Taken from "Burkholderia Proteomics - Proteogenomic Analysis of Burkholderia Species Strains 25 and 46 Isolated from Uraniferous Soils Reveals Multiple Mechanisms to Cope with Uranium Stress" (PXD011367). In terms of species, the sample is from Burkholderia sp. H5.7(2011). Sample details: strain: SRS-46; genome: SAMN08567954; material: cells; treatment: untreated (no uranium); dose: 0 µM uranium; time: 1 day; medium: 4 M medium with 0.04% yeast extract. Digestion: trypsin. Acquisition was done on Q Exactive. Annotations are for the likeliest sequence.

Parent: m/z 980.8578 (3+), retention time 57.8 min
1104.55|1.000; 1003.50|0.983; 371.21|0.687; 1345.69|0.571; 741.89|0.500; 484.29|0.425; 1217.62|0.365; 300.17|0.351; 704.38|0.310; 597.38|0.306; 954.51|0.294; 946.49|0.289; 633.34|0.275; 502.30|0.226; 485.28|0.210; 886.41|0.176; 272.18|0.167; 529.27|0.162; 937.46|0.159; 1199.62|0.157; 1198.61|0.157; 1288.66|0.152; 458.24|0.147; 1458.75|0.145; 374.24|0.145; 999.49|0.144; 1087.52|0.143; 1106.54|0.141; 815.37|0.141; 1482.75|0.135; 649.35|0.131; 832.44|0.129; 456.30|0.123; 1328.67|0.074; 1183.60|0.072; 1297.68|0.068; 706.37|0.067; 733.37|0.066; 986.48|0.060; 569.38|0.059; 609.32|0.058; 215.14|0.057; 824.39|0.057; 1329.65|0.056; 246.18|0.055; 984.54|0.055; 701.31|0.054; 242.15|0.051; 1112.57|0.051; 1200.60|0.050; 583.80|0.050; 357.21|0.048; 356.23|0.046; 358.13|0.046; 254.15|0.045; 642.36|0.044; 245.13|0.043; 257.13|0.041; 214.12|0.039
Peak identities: -
Assignment: no reliable match